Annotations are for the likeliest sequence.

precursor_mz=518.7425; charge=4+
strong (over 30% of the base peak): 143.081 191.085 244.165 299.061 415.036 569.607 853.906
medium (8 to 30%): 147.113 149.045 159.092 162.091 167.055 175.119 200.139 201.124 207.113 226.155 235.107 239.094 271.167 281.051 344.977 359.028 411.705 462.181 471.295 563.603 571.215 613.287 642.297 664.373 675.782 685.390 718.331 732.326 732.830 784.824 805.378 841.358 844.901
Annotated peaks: 147.113 y1 +K, 244.165 y2 +P, 471.295 y4 +NL, 411.705 y7^2+ +VD[Cation:Ca]V, 805.378 y15^2+, 853.906 y16^2+ +P, 569.607 y16^3+, 613.287 y17^3+ +M, 642.297 y18^3+ +S, 235.107 b2 +FS, 226.155 y2-H2O, 844.901 y16-H2O^2+, 207.113 a2
Best candidate: FSMPGFKGEGPDVDVNLPK, carrying a calcium ion in place of two protons (+37.947 Da) at an undetermined site
ID confidence: 0.40
Alternatives: anything else (prob. 0.60)
Observed mass: 2070.941 Da

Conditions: Species in the dataset: Homo sapiens and Mus musculus. enzyme=trypsin. Acquisition was done on Q Exactive.